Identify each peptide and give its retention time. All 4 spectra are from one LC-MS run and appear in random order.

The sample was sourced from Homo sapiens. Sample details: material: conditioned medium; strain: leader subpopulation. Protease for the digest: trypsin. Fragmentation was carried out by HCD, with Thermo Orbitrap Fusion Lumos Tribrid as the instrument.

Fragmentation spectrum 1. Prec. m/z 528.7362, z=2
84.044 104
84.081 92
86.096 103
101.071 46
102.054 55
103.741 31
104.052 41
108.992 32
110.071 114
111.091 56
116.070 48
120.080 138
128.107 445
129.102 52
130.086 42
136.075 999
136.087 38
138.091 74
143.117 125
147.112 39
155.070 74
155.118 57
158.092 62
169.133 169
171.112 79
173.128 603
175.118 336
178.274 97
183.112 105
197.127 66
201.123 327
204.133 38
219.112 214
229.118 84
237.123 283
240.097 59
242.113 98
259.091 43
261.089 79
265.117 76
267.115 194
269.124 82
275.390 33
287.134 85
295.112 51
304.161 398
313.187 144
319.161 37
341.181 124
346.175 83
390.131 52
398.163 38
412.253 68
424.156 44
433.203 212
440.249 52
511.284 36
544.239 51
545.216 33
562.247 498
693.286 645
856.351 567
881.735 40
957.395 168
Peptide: VTYMEEER (almost certain, 99%)
Fragment assignments:
84.044 104 E-18 immonium
84.081 92 ?
86.096 103 ?
101.071 46 ?
102.054 55 E immonium
103.741 31 ?
104.052 41 M immonium
108.992 32 ?
110.071 114 ?
111.091 56 ?
116.070 48 ?
120.080 138 ?
128.107 445 ?
129.102 52 ?
130.086 42 ?
136.075 999 Y immonium
136.087 38 ?
138.091 74 ?
143.117 125 ?
147.112 39 ?
155.070 74 ?
155.118 57 ?
158.092 62 y1-17
169.133 169 ?
171.112 79 ?
173.128 603 a2
175.118 336 y1
178.274 97 ?
183.112 105 b2-18
197.127 66 ?
201.123 327 b2
204.133 38 ?
219.112 214 ?
229.118 84 ?
237.123 283 TY-28 internal
240.097 59 ?
242.113 98 ?
259.091 43 EE internal
261.089 79 ME internal
265.117 76 TY internal
267.115 194 YM-28 internal
269.124 82 ?
275.390 33 ?
287.134 85 y2-17
295.112 51 YM internal
304.161 398 y2
313.187 144 ?
319.161 37 ?
341.181 124 ?
346.175 83 b3-18
390.131 52 MEE internal
398.163 38 ?
412.253 68 ?
424.156 44 YME internal
433.203 212 y3
440.249 52 ?
511.284 36 ?
544.239 51 y4-18
545.216 33 y4-17
562.247 498 y4
693.286 645 y5
856.351 567 y6
881.735 40 ?
957.395 168 y7
Eluted at 6.9 min

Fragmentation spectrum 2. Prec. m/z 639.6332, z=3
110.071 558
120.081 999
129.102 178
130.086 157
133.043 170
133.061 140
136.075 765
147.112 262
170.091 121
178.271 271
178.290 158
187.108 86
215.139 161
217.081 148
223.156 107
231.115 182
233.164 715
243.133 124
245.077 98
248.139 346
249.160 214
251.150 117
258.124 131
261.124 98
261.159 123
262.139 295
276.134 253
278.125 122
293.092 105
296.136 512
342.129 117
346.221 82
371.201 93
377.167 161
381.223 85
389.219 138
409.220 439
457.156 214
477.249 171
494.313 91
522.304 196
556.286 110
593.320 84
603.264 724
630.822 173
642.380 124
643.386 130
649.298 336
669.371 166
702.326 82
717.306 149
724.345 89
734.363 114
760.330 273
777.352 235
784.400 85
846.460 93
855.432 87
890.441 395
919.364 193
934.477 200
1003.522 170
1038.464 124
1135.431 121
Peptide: FISAHLISESDNPEDDK (almost certain, 99%)
Fragment assignments:
110.071 558 H immonium
120.081 999 F immonium
129.102 178 y1-18
130.086 157 y1-17
133.043 170 ?
133.061 140 ?
136.075 765 ?
147.112 262 y1
170.091 121 ?
178.271 271 ?
178.290 158 ?
187.108 86 ?
215.139 161 ?
217.081 148 ?
223.156 107 ?
231.115 182 ?
233.164 715 a2
243.133 124 ?
245.077 98 ?
248.139 346 ?
249.160 214 ?
251.150 117 ?
258.124 131 ?
261.124 98 ?
261.159 123 b2
262.139 295 y2
276.134 253 ?
278.125 122 SAH-18 internal
293.092 105 ?
296.136 512 SAH internal
342.129 117 PED internal
346.221 82 ?
371.201 93 ?
377.167 161 y3
381.223 85 ?
389.219 138 ?
409.220 439 ISAH internal
457.156 214 PEDD internal
477.249 171 ?
494.313 91 ?
522.304 196 ?
556.286 110 b5
593.320 84 ?
603.264 724 y5
630.822 173 ?
642.380 124 ?
643.386 130 ?
649.298 336 ?
669.371 166 b6
702.326 82 ?
717.306 149 y6
724.345 89 ?
734.363 114 ?
760.330 273 ?
777.352 235 ?
784.400 85 ?
846.460 93 ?
855.432 87 ?
890.441 395 ?
919.364 193 y8
934.477 200 ?
1003.522 170 ?
1038.464 124 ?
1135.431 121 y10
Eluted at 24.4 min

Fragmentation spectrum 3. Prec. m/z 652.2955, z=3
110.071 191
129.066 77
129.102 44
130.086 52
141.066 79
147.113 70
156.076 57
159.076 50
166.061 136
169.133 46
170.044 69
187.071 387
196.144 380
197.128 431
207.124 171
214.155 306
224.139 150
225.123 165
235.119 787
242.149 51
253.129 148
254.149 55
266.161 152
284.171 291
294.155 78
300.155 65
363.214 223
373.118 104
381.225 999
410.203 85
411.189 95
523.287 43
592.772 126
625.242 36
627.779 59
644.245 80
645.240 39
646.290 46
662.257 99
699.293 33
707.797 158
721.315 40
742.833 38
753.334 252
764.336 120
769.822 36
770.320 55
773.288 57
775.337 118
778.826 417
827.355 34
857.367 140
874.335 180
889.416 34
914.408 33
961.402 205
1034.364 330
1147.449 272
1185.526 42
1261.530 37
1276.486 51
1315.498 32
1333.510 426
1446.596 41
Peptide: QLGELC[+57.0215]TERDPC[+57.0215]DPHK (almost certain, 99%)
Fragment assignments:
110.071 191 H immonium
129.066 77 ?
129.102 44 y1-18
130.086 52 y1-17
141.066 79 ?
147.113 70 y1
156.076 57 ?
159.076 50 GE-28 internal
166.061 136 ?
169.133 46 ?
170.044 69 ?
187.071 387 GE internal
196.144 380 ?
197.128 431 ?
207.124 171 PH-28 internal
214.155 306 a2
224.139 150 b2-18
225.123 165 b2-17
235.119 787 PH internal
242.149 51 b2
253.129 148 ?
254.149 55 ?
266.161 152 y2-18
284.171 291 y2
294.155 78 ?
300.155 65 LGE internal
363.214 223 y3-18
373.118 104 DPC[+57.0215] internal
381.225 999 y3
410.203 85 b4-18
411.189 95 b4-17
523.287 43 b5-18
592.772 126 b10-18^2
625.242 36 ?
627.779 59 y10^2
644.245 80 ?
645.240 39 ?
646.290 46 precursor-18^3
662.257 99 ?
699.293 33 ?
707.797 158 y11^2
721.315 40 b12-18^2
742.833 38 ?
753.334 252 y6
764.336 120 y12^2
769.822 36 ?
770.320 55 ?
773.288 57 ?
775.337 118 ?
778.826 417 b13-18^2
827.355 34 b14-18^2
857.367 140 y14^2
874.335 180 ?
889.416 34 ?
914.408 33 ?
961.402 205 ?
1034.364 330 ?
1147.449 272 ?
1185.526 42 b10-17
1261.530 37 ?
1276.486 51 ?
1315.498 32 ?
1333.510 426 ?
1446.596 41 ?
Eluted at 10.0 min

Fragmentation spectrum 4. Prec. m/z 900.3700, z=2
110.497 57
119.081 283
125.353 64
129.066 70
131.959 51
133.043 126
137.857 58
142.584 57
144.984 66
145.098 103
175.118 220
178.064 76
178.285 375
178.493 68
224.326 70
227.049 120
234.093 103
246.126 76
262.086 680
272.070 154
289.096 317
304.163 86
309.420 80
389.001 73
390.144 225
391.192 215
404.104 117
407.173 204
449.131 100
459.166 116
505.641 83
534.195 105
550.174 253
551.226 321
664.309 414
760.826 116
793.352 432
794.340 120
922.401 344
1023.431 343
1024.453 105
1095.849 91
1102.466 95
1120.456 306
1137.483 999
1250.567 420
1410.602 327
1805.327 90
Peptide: TC[+57.0215]QC[+57.0215]INTEELC[+57.0215]SER (almost certain, 99%)
Fragment assignments:
110.497 57 ?
119.081 283 ?
125.353 64 ?
129.066 70 ?
131.959 51 ?
133.043 126 C(cam) immonium
137.857 58 ?
142.584 57 ?
144.984 66 ?
145.098 103 ?
175.118 220 y1
178.064 76 ?
178.285 375 ?
178.493 68 ?
224.326 70 ?
227.049 120 ?
234.093 103 a2
246.126 76 ?
262.086 680 b2
272.070 154 ?
289.096 317 C[+57.0215]Q internal
304.163 86 y2
309.420 80 ?
389.001 73 ?
390.144 225 b3
391.192 215 y3
404.104 117 ?
407.173 204 ?
449.131 100 ?
459.166 116 ?
505.641 83 ?
534.195 105 y4-17
550.174 253 b4
551.226 321 y4
664.309 414 y5
760.826 116 y12-18^2
793.352 432 y6
794.340 120 ?
922.401 344 y7
1023.431 343 y8
1024.453 105 ?
1095.849 91 ?
1102.466 95 ?
1120.456 306 y9-17
1137.483 999 y9
1250.567 420 y10
1410.602 327 y11
1805.327 90 ?
Eluted at 15.7 min